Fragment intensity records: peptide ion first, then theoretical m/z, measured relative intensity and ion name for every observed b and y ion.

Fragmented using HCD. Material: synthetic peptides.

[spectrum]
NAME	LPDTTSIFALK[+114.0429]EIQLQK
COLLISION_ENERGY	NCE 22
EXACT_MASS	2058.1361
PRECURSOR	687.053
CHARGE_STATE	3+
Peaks
mass=147.113, height=50 (y1)
mass=211.144, height=27 (b2)
mass=275.171, height=23 (y2)
mass=388.255, height=31 (y3)
mass=500.793, height=38 (y7++)
mass=516.314, height=42 (y4)
mass=557.335, height=46 (y8++)
mass=592.854, height=35 (y9++)
mass=629.398, height=23 (y5)
mass=651.359, height=15 (b11++)
mass=728.383, height=31 (b7)
mass=758.441, height=92 (y6)
mass=816.970, height=15 (y13++)
mass=836.451, height=23 (b14++)
mass=867.493, height=23 (y14++)
mass=875.451, height=38 (b8)
mass=925.007, height=88 (y15++)
mass=946.488, height=35 (b9)
mass=957.023, height=42 (b16++)
mass=973.533, height=100 (y16++)
mass=1000.579, height=42 (y7)
mass=1059.572, height=31 (b10)

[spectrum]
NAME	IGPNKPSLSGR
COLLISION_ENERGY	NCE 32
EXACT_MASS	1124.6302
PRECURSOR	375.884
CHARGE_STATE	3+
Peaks
mass=171.113, height=5 (b2)
mass=175.119, height=4 (y1)
mass=232.140, height=2 (y2)
mass=308.674, height=3 (y6++)
mass=319.172, height=13 (y3)
mass=372.722, height=4 (y7++)
mass=429.743, height=2 (y8++)
mass=432.257, height=4 (y4)
mass=478.270, height=3 (y9++)
mass=506.780, height=11 (y10++)
mass=519.289, height=9 (y5)
mass=616.341, height=100 (y6)
mass=744.436, height=8 (y7)
mass=858.479, height=7 (y8)

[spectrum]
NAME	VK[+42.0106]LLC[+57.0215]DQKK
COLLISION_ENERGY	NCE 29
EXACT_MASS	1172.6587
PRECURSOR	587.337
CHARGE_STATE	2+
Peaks
mass=147.113, height=11 (y1)
mass=270.181, height=71 (b2)
mass=275.208, height=4 (y2)
mass=383.265, height=24 (b3)
mass=403.266, height=9 (y3)
mass=452.750, height=3 (y7++)
mass=496.349, height=4 (b4)
mass=518.293, height=7 (y4)
mass=537.802, height=45 (y8++)
mass=656.380, height=1 (b5)
mass=678.324, height=23 (y5)
mass=771.407, height=1 (b6)
mass=791.408, height=44 (y6)
mass=899.466, height=1 (b7)
mass=904.492, height=100 (y7)
mass=1074.598, height=6 (y8)

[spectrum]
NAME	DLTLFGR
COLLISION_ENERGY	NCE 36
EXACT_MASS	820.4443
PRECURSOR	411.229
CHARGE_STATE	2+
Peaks
mass=175.119, height=46 (y1)
mass=229.118, height=31 (b2)
mass=232.140, height=25 (y2)
mass=330.166, height=6 (b3)
mass=379.209, height=96 (y3)
mass=492.293, height=62 (y4)
mass=593.341, height=100 (y5)

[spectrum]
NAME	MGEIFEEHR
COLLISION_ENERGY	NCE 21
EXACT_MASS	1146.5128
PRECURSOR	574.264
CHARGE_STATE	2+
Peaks
mass=175.119, height=12 (y1)
mass=189.069, height=13 (b2)
mass=312.178, height=16 (y2)
mass=318.112, height=55 (b3)
mass=415.711, height=15 (y6++)
mass=431.196, height=27 (b4)
mass=441.220, height=13 (y3)
mass=480.233, height=24 (y7++)
mass=508.743, height=36 (y8++)
mass=570.263, height=35 (y4)
mass=578.264, height=10 (b5)
mass=707.307, height=3 (b6)
mass=717.331, height=100 (y5)
mass=830.416, height=38 (y6)
mass=836.349, height=5 (b7)
mass=959.458, height=8 (y7)
mass=973.408, height=7 (b8)
mass=1016.480, height=25 (y8)

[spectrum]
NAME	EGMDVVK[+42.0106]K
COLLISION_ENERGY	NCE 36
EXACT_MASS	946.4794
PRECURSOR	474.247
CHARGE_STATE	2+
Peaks
mass=147.113, height=18 (y1)
mass=187.071, height=11 (b2)
mass=317.218, height=100 (y2)
mass=416.287, height=56 (y3)
mass=433.139, height=1 (b4)
mass=515.355, height=23 (y4)
mass=630.382, height=36 (y5)
mass=761.423, height=3 (y6)
mass=818.444, height=4 (y7)

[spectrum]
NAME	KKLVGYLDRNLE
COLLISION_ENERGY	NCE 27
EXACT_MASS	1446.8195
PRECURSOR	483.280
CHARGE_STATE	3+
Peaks
mass=129.102, height=11 (b2++)
mass=148.060, height=59 (y1)
mass=235.178, height=2 (b4++)
mass=257.197, height=5 (b2)
mass=261.145, height=10 (y2)
mass=345.221, height=10 (b6++)
mass=370.281, height=3 (b3)
mass=380.203, height=19 (y6++)
mass=401.763, height=7 (b7++)
mass=459.276, height=4 (b8++)
mass=461.735, height=3 (y7++)
mass=469.350, height=10 (b4)
mass=526.371, height=8 (b5)
mass=531.289, height=12 (y4)
mass=537.327, height=5 (b9++)
mass=594.348, height=53 (b10++)
mass=646.315, height=100 (y5)
mass=650.890, height=46 (b11++)
mass=660.370, height=5 (y11++)
mass=689.434, height=26 (b6)
mass=759.400, height=46 (y6)
mass=922.463, height=2 (y7)
mass=979.484, height=3 (y8)

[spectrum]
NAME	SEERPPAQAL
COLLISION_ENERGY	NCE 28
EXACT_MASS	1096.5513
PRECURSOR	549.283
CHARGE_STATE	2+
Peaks
mass=132.102, height=30 (y1)
mass=203.139, height=55 (y2)
mass=217.082, height=34 (b2)
mass=300.143, height=4 (b5++)
mass=331.198, height=4 (y3)
mass=346.124, height=5 (b3)
mass=348.669, height=2 (b6++)
mass=384.188, height=9 (b7++)
mass=448.217, height=84 (b8++)
mass=483.736, height=63 (b9++)
mass=499.287, height=2 (y5)
mass=502.226, height=37 (b4)
mass=596.340, height=26 (y6)
mass=599.278, height=4 (b5)
mass=752.441, height=9 (y7)
mass=767.368, height=55 (b7)
mass=881.484, height=29 (y8)
mass=895.427, height=100 (b8)
mass=966.464, height=31 (b9)

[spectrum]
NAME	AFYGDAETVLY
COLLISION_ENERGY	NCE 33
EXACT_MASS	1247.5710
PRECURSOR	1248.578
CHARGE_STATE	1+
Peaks
mass=219.113, height=50 (b2)
mass=295.165, height=26 (y2)
mass=382.176, height=31 (b3)
mass=439.198, height=21 (b4)
mass=554.225, height=100 (b5)
mass=625.262, height=80 (b6)
mass=754.304, height=59 (b7)
mass=855.352, height=60 (b8)
mass=954.420, height=19 (b9)

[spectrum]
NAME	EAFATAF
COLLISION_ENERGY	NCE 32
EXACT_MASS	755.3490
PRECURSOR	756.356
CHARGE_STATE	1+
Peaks
mass=166.086, height=32 (y1)
mass=201.087, height=100 (b2)
mass=237.123, height=49 (y2)
mass=338.171, height=11 (y3)
mass=348.155, height=94 (b3)
mass=409.208, height=10 (y4)
mass=419.193, height=32 (b4)
mass=520.240, height=24 (b5)
mass=591.277, height=7 (b6)

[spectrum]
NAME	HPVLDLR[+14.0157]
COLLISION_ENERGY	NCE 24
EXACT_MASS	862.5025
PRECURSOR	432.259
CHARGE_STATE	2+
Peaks
mass=189.135, height=4 (y1)
mass=235.119, height=27 (b2)
mass=302.219, height=100 (y2)
mass=334.187, height=2 (b3)
mass=363.729, height=78 (y6++)
mass=417.246, height=4 (y3)
mass=530.330, height=19 (y4)
mass=562.298, height=28 (b5)
mass=629.398, height=22 (y5)
mass=726.451, height=70 (y6)

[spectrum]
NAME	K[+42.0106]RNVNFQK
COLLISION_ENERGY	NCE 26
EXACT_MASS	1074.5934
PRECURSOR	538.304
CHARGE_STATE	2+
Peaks
mass=147.113, height=65 (y1)
mass=275.171, height=26 (y2)
mass=327.214, height=5 (b2)
mass=327.688, height=21 (b5++)
mass=401.222, height=50 (b6++)
mass=422.240, height=21 (y3)
mass=441.257, height=5 (b3)
mass=465.251, height=20 (b7++)
mass=536.283, height=11 (y4)
mass=540.325, height=27 (b4)
mass=635.351, height=3 (y5)
mass=654.368, height=87 (b5)
mass=749.394, height=5 (y6)
mass=801.437, height=87 (b6)
mass=929.495, height=100 (b7)

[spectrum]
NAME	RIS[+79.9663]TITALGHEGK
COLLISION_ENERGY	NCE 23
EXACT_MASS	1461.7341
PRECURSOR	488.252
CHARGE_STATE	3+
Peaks
mass=147.113, height=8 (y1)
mass=204.134, height=12 (y2)
mass=235.622, height=7 (y4++)
mass=264.132, height=11 (y5++)
mass=270.192, height=5 (b2)
mass=320.674, height=24 (y6++)
mass=326.165, height=3 (b5++)
mass=333.177, height=6 (y3)
mass=356.193, height=21 (y7++)
mass=376.689, height=28 (b6++)
mass=406.717, height=53 (y8++)
mass=412.207, height=7 (b7++)
mass=468.749, height=2 (b8++)
mass=470.236, height=19 (y4)
mass=513.783, height=4 (y10++)
mass=527.257, height=100 (y5)
mass=538.238, height=11 (b4)
mass=565.790, height=7 (b10++)
mass=630.311, height=20 (b11++)
mass=640.341, height=55 (y6)
mass=651.323, height=35 (b5)
mass=658.822, height=6 (b12++)
mass=711.378, height=43 (y7)
mass=752.370, height=8 (b6)
mass=812.426, height=43 (y8)
mass=823.407, height=38 (b7)